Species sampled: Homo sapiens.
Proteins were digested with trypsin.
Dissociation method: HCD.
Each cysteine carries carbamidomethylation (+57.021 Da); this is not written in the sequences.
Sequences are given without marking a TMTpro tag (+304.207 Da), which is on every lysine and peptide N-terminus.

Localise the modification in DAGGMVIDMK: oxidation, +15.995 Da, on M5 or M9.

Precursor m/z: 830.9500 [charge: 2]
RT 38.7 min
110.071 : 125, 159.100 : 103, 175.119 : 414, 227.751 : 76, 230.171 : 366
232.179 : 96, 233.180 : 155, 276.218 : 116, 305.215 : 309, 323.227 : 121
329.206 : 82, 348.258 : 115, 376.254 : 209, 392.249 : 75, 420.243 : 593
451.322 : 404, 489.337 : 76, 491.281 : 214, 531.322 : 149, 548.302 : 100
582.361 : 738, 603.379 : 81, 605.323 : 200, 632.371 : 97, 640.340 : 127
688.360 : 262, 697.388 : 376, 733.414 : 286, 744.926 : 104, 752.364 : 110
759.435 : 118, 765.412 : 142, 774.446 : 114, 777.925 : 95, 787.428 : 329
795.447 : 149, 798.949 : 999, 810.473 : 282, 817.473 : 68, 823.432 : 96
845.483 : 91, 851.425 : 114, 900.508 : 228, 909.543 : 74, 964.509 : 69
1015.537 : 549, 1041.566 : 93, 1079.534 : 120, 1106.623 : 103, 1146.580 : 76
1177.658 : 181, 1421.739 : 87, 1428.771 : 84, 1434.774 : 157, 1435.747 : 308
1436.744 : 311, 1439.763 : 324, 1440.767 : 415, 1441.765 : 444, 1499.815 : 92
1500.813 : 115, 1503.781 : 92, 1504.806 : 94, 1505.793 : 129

M5 is the site: DAGGM(ox)VIDMK. y2 at 582.361, y3 at 697.388 and y4 at 810.473: consistent with M5, not with M9.

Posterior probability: 0.99
Peak labels: 305.215 -> whole tag, 392.249 -> a1, 420.243 -> b1, 451.322 -> y1, 491.281 -> b2, 548.302 -> b3, 582.361 -> y2, 605.323 -> b4, 688.360 -> b5-CH4SO, 697.388 -> y3, 752.364 -> b5, 787.428 -> b6-CH4SO, 798.949 -> parent-CH4SO 2+, 810.473 -> y4, 823.432 -> a6, 851.425 -> b6, 900.508 -> b7-CH4SO, 909.543 -> y5, 964.509 -> b7, 1015.537 -> b8-CH4SO, 1079.534 -> b8, 1106.623 -> y8-CH4SO, 1146.580 -> b9-CH4SO, 1177.658 -> y9-CH4SO